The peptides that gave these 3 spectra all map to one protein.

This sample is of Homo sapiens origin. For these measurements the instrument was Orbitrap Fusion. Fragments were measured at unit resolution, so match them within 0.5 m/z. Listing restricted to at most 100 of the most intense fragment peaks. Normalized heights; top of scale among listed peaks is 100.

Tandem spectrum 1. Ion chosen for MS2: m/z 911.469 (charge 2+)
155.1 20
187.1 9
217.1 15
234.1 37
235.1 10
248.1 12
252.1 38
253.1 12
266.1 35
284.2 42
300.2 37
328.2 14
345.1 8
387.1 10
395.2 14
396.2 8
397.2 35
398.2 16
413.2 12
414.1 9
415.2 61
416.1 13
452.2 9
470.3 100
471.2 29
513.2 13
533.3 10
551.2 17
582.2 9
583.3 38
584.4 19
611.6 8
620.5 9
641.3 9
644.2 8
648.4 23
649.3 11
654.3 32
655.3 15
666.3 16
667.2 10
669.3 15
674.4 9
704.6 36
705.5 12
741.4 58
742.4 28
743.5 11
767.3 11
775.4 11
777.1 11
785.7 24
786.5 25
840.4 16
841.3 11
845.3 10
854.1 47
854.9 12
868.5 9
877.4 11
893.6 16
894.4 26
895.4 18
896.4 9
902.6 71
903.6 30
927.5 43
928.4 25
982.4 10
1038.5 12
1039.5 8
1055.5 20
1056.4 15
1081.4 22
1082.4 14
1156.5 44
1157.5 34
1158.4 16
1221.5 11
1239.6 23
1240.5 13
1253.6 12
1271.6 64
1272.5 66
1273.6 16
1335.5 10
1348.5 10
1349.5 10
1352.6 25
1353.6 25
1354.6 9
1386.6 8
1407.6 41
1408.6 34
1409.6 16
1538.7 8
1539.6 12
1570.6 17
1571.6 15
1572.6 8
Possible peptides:
- DK(+8.01)YK(+8.01)DTQSVSAIGEEK(+8.01): confident
Matched peaks:
155.1: y1+
234.1: b2-H2O+
252.1: b2+
266.1: y2-H2O+
284.2: y2+
387.1: a3+
395.2: y3-H2O+
397.2: b3-H2O+
413.2: y3+
415.2: b3+
416.1: b3+ 13C
452.2: y4-H2O+
470.3: y4+
471.2: y4+ 13C
533.3: b4-H2O+
551.2: b4+
583.3: y5+
584.4: y5+ 13C
648.4: b5-H2O+
654.3: y6+
655.3: y6+ 13C
666.3: b5+
704.6: y13++
741.4: y7+
742.4: y7+ 13C
767.3: b6+
840.4: y8+
841.3: y8+ 13C
854.1: y15++
877.4: b7-H2O+
895.4: b7+
896.4: b7+ 13C
902.6: parent-H2O++
927.5: y9+
928.4: y9+ 13C
982.4: b8+
1038.5: y10-NH3+
1039.5: y10-NH3+ 13C
1055.5: y10+
1056.4: y10+ 13C
1081.4: b9+
1082.4: b9+ 13C
1156.5: y11+
1157.5: y11+ 13C
1221.5: b11-H2O+
1239.6: b11+
1240.5: b11+ 13C
1253.6: y12-H2O+
1271.6: y12+
1352.6: b12+
1353.6: b12+ 13C
1407.6: y13+
1408.6: y13+ 13C
1538.7: b14+
1570.6: y14+
1571.6: y14+ 13C

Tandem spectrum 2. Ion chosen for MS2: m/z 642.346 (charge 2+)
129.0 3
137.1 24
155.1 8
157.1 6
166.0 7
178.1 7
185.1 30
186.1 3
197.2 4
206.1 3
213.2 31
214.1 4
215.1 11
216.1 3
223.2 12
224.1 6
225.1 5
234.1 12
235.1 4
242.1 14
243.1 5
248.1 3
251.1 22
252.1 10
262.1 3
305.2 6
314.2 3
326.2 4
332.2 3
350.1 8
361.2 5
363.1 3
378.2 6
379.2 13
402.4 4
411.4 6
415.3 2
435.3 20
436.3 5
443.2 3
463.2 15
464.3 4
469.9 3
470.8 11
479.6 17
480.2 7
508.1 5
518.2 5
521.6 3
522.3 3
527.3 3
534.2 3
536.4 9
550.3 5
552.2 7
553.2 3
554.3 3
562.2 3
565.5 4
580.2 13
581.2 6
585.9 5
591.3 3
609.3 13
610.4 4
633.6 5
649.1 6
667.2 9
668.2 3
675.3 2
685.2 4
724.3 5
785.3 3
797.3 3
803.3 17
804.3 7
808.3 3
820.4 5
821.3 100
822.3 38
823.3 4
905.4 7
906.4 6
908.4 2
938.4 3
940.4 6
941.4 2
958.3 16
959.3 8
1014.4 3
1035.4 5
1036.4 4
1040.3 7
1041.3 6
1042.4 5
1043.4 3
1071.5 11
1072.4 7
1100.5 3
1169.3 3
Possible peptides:
- IVLHPDTEHSK(+8.01): confident
Matched peaks:
137.1: y1-H2O+
155.1: y1+
185.1: a2+
213.2: b2+
242.1: y2+
326.2: b3+
361.2: y3-H2O+
379.2: y3+
435.3: a4+
463.2: b4+
464.3: b4+ 13C
470.8: y8-H2O++
479.6: y8++
536.4: y9++
591.3: y5-H2O+
609.3: y5+
610.4: y5+ 13C
675.3: b6+
724.3: y6+
803.3: y7-H2O+
821.3: y7+
822.3: y7+ 13C
905.4: b8+
940.4: y8-H2O+
958.3: y8+
959.3: y8+ 13C
1071.5: y9+
1072.4: y9+ 13C

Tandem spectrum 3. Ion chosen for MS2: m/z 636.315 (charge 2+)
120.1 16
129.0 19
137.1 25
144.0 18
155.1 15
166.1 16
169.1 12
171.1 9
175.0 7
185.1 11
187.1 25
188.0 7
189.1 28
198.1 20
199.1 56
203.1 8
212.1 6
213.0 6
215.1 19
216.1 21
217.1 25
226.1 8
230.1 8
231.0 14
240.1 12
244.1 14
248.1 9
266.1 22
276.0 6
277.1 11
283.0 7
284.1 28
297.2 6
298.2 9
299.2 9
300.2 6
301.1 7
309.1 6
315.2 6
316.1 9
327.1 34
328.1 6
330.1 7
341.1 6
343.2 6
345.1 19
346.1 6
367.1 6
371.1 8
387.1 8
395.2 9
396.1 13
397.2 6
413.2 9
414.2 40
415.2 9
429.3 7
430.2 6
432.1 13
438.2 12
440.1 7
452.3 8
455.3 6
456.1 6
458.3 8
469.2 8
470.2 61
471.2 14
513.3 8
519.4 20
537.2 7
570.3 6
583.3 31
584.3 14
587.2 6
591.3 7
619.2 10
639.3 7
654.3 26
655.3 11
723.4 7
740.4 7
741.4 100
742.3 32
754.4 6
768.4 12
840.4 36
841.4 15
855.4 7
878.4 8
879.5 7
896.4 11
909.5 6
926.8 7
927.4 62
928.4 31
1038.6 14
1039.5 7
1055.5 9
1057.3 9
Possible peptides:
- DTQSVSAIGEEK(+8.01): confident
Matched peaks:
137.1: y1-H2O+
155.1: y1+
189.1: a2+
199.1: b2-H2O+
217.1: b2+
266.1: y2-H2O+
284.1: y2+
327.1: b3-H2O+
345.1: b3+
371.1: y7++
396.1: y3-NH3+
413.2: y3+
414.2: b4-H2O+
432.1: b4+
470.2: y4+
471.2: y4+ 13C
513.3: b5-H2O+
583.3: y5+
584.3: y5+ 13C
654.3: y6+
655.3: y6+ 13C
723.4: y7-H2O+
741.4: y7+
742.3: y7+ 13C
840.4: y8+
909.5: y9-H2O+
927.4: y9+
928.4: y9+ 13C
1055.5: y10+

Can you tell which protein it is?
RNA-binding protein 28 (RBM28, Q9NW13).

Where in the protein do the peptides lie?
DKYKDTQSVSAIGEEK (193-208), DTQSVSAIGEEK (197-208), IVLHPDTEHSK (366-376).

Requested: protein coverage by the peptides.
Covered residues: 27/759 (4%).